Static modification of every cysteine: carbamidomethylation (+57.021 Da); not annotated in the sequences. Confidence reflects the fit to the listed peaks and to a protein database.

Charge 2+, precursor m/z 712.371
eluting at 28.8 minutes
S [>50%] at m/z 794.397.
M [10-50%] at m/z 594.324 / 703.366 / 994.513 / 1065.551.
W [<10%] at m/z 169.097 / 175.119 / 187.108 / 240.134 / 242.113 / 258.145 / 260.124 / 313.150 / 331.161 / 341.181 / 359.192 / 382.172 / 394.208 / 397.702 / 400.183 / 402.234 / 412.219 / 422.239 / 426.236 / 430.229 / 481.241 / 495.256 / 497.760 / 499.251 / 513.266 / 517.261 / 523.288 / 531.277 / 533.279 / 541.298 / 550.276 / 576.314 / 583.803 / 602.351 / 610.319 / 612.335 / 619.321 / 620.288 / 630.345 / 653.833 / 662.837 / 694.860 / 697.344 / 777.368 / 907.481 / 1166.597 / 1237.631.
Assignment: VSATASIPFSCKR
Probability correct: 0.99
Lower-ranked matches: none
Calculated mass: 1422.7289 Da
Intensity explained: 84%
Observed mass: 1422.727 Da
Order not shown by the fragments: S10-K12
Fragment ions:
| m/z | ion |
|---|---|
| 175.12 | y1 |
| 550.28 | y4 |
| 697.34 | y5 |
| 794.40 | y6 |
| 397.70 | y6^2 |
| 907.48 | y7 |
| 994.51 | y8 |
| 497.76 | y8^2 |
| 1065.55 | y9 |
| 533.28 | y9^2 |
| 1166.60 | y10 |
| 583.80 | y10^2 |
| 1237.63 | y11 |
| 619.32 | y11^2 |
| 662.84 | y12^2 |
| 187.11 | b2 |
| 258.15 | b3 |
| 359.19 | b4 |
| 430.23 | b5 |
| 517.26 | b6 |
| 630.35 | b7 |
| 777.37 | y6-NH3 |
| 610.32 | y11-H2O^2 |
| 653.83 | y12-H2O^2 |
| 169.10 | b2-H2O |
| 240.13 | b3-H2O |
| 341.18 | b4-H2O |
| 412.22 | b5-H2O |
| 499.25 | b6-H2O |
| 612.34 | b7-H2O |
| 402.23 | a5 |
| 602.35 | a7 |
| 703.37 | precursor-H2O^2 |
| 242.11 | int(SAT-H2O) |
| 260.12 | int(SAT) |
| 331.16 | int(SATA) |
| 620.29 | int(PFSCK) |

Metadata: Experimental condition: run type: standard. Ions fragmented via HCD. Sample: chemically synthesised peptides.